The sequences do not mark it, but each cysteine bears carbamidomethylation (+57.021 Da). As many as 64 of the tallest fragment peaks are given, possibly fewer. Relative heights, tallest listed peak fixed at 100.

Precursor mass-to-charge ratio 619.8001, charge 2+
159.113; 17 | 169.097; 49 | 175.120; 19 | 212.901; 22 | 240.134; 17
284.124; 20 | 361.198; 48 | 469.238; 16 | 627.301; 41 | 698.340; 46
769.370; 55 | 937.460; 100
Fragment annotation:
- 159.113: a2+
- 169.097: b2-H2O+
- 175.120: y1+
- 240.134: internal PAA
- 284.124: b3-H2O+
- 361.198: y2+
- 469.238: y8++
- 627.301: y4+
- 698.340: y5+
- 769.370: y6+
- 937.460: y8+
Best match: VSDPAAAHEWR - almost certain
Modified residues: none; Calculated monoisotopic mass: 1237.5840 Da; Precursor error: +1.3 ppm; Share of listed intensity explained: 95%; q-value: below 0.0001; Measured neutral mass: 1237.586 Da; Order not shown by the fragments: V1-D3, P4-A5, H8-E9

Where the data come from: This one is from Microbacterium sp. Proteins were separated by SDS-PAGE, gel bands were excised and digested with trypsin, and peptides were analysed by nanoLC-MS/MS with a 180-min gradient on a Q Exactive HF. Cleaved with trypsin. MS used: Q Exactive HF.